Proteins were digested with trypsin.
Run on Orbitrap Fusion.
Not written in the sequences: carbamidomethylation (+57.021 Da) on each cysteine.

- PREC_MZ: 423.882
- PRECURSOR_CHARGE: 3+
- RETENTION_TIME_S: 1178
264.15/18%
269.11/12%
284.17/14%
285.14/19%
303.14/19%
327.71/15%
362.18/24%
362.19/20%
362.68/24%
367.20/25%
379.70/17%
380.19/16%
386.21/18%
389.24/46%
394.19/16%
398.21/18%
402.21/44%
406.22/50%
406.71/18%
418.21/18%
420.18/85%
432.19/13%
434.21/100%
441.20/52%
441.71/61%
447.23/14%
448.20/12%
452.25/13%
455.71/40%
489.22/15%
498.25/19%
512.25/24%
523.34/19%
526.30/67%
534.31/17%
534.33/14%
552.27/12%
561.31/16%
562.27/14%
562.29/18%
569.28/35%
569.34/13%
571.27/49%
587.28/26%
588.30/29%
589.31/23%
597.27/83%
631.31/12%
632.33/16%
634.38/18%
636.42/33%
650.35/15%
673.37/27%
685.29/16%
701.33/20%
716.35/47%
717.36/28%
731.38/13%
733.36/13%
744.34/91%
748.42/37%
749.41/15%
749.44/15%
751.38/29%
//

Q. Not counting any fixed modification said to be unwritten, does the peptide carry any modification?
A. No reportable modification.

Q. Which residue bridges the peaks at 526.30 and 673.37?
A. For a gap of 147.07, the match is phenylalanine (F), with residue mass 147.07.

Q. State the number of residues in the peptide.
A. It contains 10 residues.

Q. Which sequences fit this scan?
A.
  RGGYYFHIEK	90%
  RGGYYFHLEK	5%
The I/L forms fit the peaks equally well.

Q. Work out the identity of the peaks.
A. 380.19 is int(HIE) | 389.24 is y3+ | 406.22 is a4+ | 418.21 is parent-NH3+++ | 432.19 is b7-H2O++ | 434.21 is b4+ | 441.20 is b7++ | 526.30 is y4+ | 562.27 is b9++ | 569.28 is a5+ | 597.27 is b5+ | 673.37 is y5+ | 716.35 is a6+ | 744.34 is b6+

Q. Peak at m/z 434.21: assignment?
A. Peak at m/z 434.21, assigned b4+: the first 4 residues (RGGY), charge 1+.

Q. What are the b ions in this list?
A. b4, b5, b6, b7 and b9.

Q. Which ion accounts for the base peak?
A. The m/z 434.21 peak is b4+, meaning the first 4 residues (RGGY), charge 1+.